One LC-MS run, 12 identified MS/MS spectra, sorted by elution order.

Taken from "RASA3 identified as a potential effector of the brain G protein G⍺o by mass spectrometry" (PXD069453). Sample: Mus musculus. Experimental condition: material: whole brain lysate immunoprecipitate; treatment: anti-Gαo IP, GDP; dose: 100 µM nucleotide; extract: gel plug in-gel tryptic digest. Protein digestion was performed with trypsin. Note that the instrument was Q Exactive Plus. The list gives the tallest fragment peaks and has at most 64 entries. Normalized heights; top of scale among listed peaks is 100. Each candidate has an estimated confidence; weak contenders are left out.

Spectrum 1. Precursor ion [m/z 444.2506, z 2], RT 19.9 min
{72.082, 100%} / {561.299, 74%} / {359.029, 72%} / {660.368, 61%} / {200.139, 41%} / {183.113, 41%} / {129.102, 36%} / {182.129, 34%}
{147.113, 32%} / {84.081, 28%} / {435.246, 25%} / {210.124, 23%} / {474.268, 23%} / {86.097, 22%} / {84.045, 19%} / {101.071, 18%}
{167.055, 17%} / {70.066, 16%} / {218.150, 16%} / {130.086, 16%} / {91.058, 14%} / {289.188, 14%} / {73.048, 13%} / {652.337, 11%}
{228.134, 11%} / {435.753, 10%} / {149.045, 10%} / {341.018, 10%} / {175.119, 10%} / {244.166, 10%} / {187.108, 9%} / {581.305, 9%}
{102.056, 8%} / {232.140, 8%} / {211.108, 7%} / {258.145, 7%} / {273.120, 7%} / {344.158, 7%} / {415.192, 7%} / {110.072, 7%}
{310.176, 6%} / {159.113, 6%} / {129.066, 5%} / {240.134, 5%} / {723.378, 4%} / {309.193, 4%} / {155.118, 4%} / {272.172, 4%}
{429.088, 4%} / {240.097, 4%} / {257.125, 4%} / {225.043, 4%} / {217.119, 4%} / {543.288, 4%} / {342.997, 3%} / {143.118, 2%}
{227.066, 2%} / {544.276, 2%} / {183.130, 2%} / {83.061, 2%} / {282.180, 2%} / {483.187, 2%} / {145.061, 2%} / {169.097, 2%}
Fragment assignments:
147.11  y1
218.15  y2
289.19  y3
474.27  y5
561.30  y6
660.37  y7
228.13  b2
129.10  y1-H2O
130.09  y1-NH3
543.29  y6-H2O
544.28  y6-NH3
210.12  b2-H2O
211.11  b2-NH3
309.19  b3-H2O
310.18  b3-NH3
581.31  b6-H2O
652.34  b7-H2O
723.38  b8-H2O
101.07  a1
200.14  a2
435.25  parent-H2O++
145.06  internal SG
159.11  internal VS-CO
169.10  internal VS-H2O
187.11  internal VS
257.13  internal GQA
273.12  internal SGQ
344.16  internal SGQA
72.08  imm. V
84.05  imm. Q-NH3
84.08  imm. K-NH3
Putative IDs:
1) QVVSGQAAK (prob. 99%)
Mods: none | Calculated monoisotopic mass: 886.4872 Da | Share of listed intensity explained: 63% | Bond coverage: 6 of 8

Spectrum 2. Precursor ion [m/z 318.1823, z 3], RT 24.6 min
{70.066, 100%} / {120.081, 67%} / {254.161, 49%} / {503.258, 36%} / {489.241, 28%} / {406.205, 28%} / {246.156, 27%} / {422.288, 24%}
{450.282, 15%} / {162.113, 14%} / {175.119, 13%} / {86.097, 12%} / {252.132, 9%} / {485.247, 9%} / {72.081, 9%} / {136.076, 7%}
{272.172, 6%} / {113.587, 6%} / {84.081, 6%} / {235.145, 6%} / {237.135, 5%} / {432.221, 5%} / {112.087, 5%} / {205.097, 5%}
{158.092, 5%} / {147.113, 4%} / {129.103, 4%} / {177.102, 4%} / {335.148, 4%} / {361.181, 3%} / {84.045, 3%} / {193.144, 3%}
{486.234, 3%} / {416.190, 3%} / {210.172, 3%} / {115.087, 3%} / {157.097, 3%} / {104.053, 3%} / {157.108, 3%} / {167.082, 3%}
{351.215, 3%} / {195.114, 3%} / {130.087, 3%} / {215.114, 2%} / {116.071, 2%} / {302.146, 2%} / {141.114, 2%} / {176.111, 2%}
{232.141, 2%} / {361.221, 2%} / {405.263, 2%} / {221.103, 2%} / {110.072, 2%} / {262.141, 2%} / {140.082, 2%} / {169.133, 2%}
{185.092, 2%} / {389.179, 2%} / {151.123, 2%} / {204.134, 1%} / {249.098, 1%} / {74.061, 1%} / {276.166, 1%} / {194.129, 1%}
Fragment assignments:
175.12  y1
232.14  y2
406.21  y4
503.26  y5
252.13  y5++
254.16  b2
351.22  b3
176.11  b3++
450.28  b4
157.11  y1-H2O
158.09  y1-NH3
215.11  y2-NH3
302.15  y3-NH3
389.18  y4-NH3
485.25  y5-H2O
486.23  y5-NH3
237.14  b2-NH3
422.29  a4
157.10  internal PS-CO
167.08  internal PS-H2O
185.09  internal PS
195.11  internal PP
70.07  imm. P
72.08  imm. V
112.09  imm. R-NH3
Putative IDs:
1) RPPVPSSGR (prob. 99%)
Mods: none | Calculated monoisotopic mass: 951.5250 Da | Share of listed intensity explained: 57% | Bond coverage: 6 of 8

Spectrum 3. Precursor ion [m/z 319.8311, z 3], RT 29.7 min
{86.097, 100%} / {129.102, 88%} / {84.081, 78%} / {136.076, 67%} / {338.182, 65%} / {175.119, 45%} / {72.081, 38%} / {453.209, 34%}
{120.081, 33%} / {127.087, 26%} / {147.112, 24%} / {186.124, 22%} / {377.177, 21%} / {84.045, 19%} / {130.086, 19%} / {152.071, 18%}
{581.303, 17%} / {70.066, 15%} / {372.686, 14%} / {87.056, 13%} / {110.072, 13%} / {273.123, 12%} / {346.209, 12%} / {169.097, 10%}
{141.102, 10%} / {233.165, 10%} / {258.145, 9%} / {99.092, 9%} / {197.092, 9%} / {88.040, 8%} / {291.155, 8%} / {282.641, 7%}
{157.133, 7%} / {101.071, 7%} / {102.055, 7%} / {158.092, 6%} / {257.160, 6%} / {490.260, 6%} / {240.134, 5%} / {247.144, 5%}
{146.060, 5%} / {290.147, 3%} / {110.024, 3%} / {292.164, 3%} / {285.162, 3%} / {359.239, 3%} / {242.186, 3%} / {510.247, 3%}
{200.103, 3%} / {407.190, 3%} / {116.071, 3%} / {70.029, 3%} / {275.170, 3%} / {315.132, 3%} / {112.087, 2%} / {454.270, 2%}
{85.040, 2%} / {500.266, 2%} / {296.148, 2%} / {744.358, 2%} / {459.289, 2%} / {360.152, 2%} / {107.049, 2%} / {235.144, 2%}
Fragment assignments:
175.12  y1
338.18  y2
453.21  y3
581.30  y4
291.16  y4++
744.36  y5
372.69  y5++
377.18  b3
158.09  y1-NH3
282.64  y4-NH3++
197.09  b2-NH3
360.15  b3-NH3
87.06  a1
186.12  a2
407.19  internal YKD
72.08  imm. V
84.08  imm. K-NH3
88.04  imm. D
112.09  imm. R-NH3
136.08  imm. Y
Putative IDs:
1) NVYKDYR (prob. 99%)
Mods: none | Calculated monoisotopic mass: 956.4716 Da | Share of listed intensity explained: 47% | Bond coverage: 5 of 6

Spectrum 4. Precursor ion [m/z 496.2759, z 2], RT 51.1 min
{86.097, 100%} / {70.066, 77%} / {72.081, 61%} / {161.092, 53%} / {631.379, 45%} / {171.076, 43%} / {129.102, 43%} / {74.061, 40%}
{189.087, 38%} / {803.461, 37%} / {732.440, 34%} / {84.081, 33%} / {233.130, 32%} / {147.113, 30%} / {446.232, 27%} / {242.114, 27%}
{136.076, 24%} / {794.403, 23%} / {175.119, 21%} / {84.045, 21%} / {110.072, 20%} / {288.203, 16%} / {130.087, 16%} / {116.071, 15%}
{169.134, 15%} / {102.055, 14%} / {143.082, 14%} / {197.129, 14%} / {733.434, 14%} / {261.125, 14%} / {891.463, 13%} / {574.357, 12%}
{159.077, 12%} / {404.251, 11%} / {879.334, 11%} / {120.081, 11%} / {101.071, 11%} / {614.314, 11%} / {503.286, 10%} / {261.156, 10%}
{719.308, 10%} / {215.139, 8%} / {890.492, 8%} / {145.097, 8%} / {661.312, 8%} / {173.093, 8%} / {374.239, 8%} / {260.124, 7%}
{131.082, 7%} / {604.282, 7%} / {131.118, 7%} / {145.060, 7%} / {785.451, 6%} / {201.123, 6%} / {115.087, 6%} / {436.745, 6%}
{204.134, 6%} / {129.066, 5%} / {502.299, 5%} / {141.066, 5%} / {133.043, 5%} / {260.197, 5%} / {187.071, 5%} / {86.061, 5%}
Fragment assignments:
147.11  y1
260.20  y2
404.25  y4
574.36  y6
631.38  y7
803.46  y9
890.49  y10
189.09  b2
260.12  b3
129.10  y1-H2O
130.09  y1-NH3
785.45  y9-H2O
436.75  y10-H2O++
171.08  b2-H2O
242.11  b3-H2O
74.06  a1
161.09  a2
84.08  imm. K-NH3
86.10  imm. L/I
Putative IDs:
1) TSATGGLGSIK (prob. 99%)
Mods: none | Calculated monoisotopic mass: 990.5346 Da | Share of listed intensity explained: 45% | Bond coverage: 8 of 10

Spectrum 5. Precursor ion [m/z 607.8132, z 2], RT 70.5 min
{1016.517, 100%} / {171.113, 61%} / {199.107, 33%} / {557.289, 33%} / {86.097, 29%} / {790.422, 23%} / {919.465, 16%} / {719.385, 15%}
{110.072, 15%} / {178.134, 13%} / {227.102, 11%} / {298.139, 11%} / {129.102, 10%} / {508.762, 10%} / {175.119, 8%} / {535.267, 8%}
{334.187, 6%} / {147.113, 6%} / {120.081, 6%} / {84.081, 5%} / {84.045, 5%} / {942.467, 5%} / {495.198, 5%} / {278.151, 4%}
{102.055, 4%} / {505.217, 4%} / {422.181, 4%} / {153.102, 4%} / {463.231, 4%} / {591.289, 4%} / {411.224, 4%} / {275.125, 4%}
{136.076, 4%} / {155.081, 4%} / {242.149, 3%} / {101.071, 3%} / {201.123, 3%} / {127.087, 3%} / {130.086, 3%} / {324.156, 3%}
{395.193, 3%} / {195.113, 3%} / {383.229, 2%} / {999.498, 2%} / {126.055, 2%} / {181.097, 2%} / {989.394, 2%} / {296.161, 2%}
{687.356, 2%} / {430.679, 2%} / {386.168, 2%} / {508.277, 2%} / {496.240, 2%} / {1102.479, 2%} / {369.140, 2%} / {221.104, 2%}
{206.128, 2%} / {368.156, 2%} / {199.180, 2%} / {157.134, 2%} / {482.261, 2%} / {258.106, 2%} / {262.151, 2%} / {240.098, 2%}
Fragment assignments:
175.12  y1
262.15  y2
422.18  y3
535.27  y4
719.39  y6
790.42  y7
919.47  y8
1016.52  y9
508.76  y9++
557.29  y10++
199.11  b2
296.16  b3
496.24  b5
999.50  y9-NH3
181.10  b2-H2O
278.15  b3-H2O
171.11  a2
195.11  internal PP
227.10  internal PE
298.14  internal PEA
324.16  internal PPE
395.19  internal PPEA
411.22  internal PEAI
482.26  internal PEAIA
508.28  internal PPEAI
84.05  imm. E-H2O
86.10  imm. L/I
102.06  imm. E
Putative IDs:
1) TPPEAIALC(cam)SR (prob. 99%)
Mods: carbamidomethylation on C9 | Calculated monoisotopic mass: 1213.6125 Da | Share of listed intensity explained: 74% | Bond coverage: 9 of 10

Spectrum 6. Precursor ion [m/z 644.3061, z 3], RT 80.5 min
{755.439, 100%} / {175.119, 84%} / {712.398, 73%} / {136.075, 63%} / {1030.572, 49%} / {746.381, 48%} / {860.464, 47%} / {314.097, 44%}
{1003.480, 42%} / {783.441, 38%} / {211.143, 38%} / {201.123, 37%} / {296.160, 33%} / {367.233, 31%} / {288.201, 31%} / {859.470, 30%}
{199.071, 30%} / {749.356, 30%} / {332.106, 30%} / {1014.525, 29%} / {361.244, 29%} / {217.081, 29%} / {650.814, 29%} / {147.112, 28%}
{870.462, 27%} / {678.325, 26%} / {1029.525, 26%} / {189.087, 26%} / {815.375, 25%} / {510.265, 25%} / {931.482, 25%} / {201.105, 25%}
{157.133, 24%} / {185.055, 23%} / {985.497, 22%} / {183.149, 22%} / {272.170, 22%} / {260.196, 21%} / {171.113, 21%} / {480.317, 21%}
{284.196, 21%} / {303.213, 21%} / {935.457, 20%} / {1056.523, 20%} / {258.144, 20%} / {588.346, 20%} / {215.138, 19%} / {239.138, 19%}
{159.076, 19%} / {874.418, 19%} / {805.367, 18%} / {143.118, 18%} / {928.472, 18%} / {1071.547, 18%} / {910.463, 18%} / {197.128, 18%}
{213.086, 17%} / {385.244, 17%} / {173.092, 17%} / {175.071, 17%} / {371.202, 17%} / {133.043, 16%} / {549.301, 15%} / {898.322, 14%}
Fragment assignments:
147.11  y1
371.20  y3
870.46  y8
985.50  y9
1056.52  y10
650.81  y12++
332.11  b3
185.06  b2-H2O
314.10  b3-H2O
175.07  a2
Putative IDs:
1) DSEVLSPM(ox)ADESLAVSHK (prob. 90%)
Mods: oxidation on M8 | Calculated monoisotopic mass: 1929.8990 Da | Share of listed intensity explained: 14% | Bond coverage: 7 of 17

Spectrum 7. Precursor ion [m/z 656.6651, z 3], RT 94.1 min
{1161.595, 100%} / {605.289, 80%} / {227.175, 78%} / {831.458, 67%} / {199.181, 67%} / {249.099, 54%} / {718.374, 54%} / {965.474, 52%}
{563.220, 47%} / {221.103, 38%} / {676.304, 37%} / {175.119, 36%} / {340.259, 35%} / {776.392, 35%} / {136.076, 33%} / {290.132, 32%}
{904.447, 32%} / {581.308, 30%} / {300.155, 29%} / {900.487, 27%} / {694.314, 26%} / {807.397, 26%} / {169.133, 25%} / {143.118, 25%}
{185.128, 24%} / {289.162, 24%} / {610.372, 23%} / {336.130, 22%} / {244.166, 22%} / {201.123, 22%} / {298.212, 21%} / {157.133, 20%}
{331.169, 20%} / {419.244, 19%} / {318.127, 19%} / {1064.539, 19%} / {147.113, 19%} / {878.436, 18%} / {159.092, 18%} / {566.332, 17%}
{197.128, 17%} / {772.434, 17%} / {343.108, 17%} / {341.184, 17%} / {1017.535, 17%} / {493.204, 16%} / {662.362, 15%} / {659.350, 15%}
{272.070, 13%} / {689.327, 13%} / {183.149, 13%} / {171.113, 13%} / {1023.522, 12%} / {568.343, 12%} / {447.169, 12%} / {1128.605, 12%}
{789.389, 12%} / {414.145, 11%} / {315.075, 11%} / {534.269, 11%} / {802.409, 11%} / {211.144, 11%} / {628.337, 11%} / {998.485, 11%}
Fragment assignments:
175.12  y1
419.24  y3
534.27  y4
662.36  y5
878.44  y7
965.47  y8
1064.54  y9
1161.60  y10
581.31  y10++
249.10  b2
336.13  b3
694.31  b7
807.40  b8
904.45  b9
563.22  b6-H2O
676.30  b7-H2O
789.39  b8-H2O
221.10  a2
Putative IDs:
1) (pyro)-QHSSGTLLPVSSEKDMIR (prob. 99%)
Mods: cyclisation to pyroglutamate on the N-terminus | Calculated monoisotopic mass: 1966.9782 Da | Share of listed intensity explained: 35% | Bond coverage: 11 of 17

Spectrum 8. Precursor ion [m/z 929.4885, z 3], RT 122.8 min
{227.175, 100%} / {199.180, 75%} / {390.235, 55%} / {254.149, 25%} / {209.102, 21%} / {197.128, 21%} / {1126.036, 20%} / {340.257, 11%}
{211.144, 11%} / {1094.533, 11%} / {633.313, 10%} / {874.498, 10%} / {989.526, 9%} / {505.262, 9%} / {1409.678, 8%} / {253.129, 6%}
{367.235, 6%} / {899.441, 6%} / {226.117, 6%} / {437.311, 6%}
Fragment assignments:
390.24  y4
505.26  y5
633.31  y6
874.50  y8
989.53  y9
1409.68  y12
899.44  y15++
1126.04  y21++
227.18  b2
340.26  b3
437.31  b4
199.18  a2
197.13  internal PV
211.14  internal LP
226.12  internal GPA
254.15  internal PVG
367.24  internal LPVG
Putative IDs:
1) LILPVGPAGGNQM(ox)LEQYDKLQDGSVK (prob. 90%)
Mods: oxidation on M13 | Calculated monoisotopic mass: 2785.4320 Da | Share of listed intensity explained: 91% | Bond coverage: 11 of 25

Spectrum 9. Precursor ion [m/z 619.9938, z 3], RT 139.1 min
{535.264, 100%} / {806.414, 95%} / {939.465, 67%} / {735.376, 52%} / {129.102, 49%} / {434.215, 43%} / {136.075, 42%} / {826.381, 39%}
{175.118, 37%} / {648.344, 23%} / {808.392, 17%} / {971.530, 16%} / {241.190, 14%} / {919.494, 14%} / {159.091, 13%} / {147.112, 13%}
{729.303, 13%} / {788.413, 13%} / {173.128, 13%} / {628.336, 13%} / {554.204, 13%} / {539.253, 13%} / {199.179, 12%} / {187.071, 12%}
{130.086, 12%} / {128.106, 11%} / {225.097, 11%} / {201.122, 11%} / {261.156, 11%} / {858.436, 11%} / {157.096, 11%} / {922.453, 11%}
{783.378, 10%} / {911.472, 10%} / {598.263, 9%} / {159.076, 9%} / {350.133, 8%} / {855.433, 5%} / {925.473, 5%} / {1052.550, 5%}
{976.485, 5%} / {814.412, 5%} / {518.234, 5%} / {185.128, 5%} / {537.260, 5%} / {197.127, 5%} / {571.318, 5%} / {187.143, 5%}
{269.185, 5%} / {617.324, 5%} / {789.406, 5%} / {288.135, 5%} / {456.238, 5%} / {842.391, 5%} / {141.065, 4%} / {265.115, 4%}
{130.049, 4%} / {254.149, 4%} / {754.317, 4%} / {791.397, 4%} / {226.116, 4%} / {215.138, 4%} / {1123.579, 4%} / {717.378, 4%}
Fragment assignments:
175.12  y1
434.22  y4
535.26  y5
648.34  y6
735.38  y7
806.41  y8
919.49  y9
617.32  y12++
157.10  b2
288.14  b3
826.38  b8
939.47  b9
1052.55  b10
1123.58  b11
518.23  y5-NH3
788.41  y8-H2O
129.10  a2
911.47  a9
141.07  internal AS-H2O
159.08  internal AS
173.13  internal IS-CO
185.13  internal IA
187.14  internal IT-CO
197.13  internal IT-H2O
201.12  internal IS
215.14  internal IT
225.10  internal SH
Putative IDs:
1) GVMISHSNIIASITGMAR (prob. 99%)
Mods: none | Calculated monoisotopic mass: 1856.9601 Da | Share of listed intensity explained: 65% | Bond coverage: 11 of 17

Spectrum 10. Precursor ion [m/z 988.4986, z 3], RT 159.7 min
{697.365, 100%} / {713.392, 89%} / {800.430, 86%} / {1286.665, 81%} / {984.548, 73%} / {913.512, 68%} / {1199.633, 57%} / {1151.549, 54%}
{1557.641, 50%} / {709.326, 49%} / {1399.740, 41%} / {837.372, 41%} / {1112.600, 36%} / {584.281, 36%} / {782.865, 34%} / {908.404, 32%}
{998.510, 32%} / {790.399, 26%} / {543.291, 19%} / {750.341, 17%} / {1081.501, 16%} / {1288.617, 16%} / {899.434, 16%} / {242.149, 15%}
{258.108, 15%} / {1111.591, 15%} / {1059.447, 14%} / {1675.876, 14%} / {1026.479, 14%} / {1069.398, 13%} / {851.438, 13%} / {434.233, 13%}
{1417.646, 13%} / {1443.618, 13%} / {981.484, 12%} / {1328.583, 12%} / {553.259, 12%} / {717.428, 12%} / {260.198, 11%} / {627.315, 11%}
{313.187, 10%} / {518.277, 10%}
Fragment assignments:
713.39  y6
800.43  y7
913.51  y8
984.55  y9
1112.60  y10
1199.63  y11
1286.67  y12
1399.74  y13
1675.88  y15
553.26  b5
1151.55  b10
1288.62  b11
1417.65  b12
709.33  b12++
782.87  b13++
258.11  internal QE
313.19  internal LAQ
Putative IDs:
1) (pyro)-QLAQEAHNIYHEFLSSQALSPVNIDR (prob. 90%)
Mods: cyclisation to pyroglutamate on the N-terminus | Calculated monoisotopic mass: 2962.4573 Da | Share of listed intensity explained: 57% | Bond coverage: 12 of 25
Apparently also in the isolation window: HFADLLPGFLQAVNDSC(cam)YQNDDSVLK (3+, m/z 989.47): y2 260.20, b5 584.28, b6 697.37, b8 851.44, b9 998.51, b10 1111.59, y11 1328.58, y13 1557.64

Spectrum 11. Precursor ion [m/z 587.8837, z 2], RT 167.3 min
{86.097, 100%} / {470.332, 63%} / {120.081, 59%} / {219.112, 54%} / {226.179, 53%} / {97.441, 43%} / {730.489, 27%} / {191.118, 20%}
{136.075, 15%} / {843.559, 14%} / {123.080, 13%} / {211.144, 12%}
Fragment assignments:
470.33  y4
730.49  y6
843.56  y7
219.11  b2
191.12  a2
211.14  internal LP
86.10  imm. L/I
120.08  imm. F
Putative IDs:
1) FALLFLPIIK (prob. 90%)
Mods: none | Calculated monoisotopic mass: 1173.7526 Da | Share of listed intensity explained: 74% | Bond coverage: 4 of 9

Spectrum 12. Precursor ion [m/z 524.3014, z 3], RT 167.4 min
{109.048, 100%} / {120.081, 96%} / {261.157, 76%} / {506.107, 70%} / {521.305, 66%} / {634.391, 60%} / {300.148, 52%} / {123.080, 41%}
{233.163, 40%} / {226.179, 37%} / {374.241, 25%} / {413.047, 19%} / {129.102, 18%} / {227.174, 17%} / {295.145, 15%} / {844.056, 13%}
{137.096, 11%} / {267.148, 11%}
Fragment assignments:
261.16  y2
374.24  y3
521.31  y4
634.39  y5
295.15  b2
129.10  y1-H2O
267.15  a2
227.17  internal II
120.08  imm. F
Putative IDs:
1) FFIDTSIILFLNK (prob. 90%)
Mods: none | Calculated monoisotopic mass: 1569.8807 Da | Share of listed intensity explained: 50% | Bond coverage: 5 of 12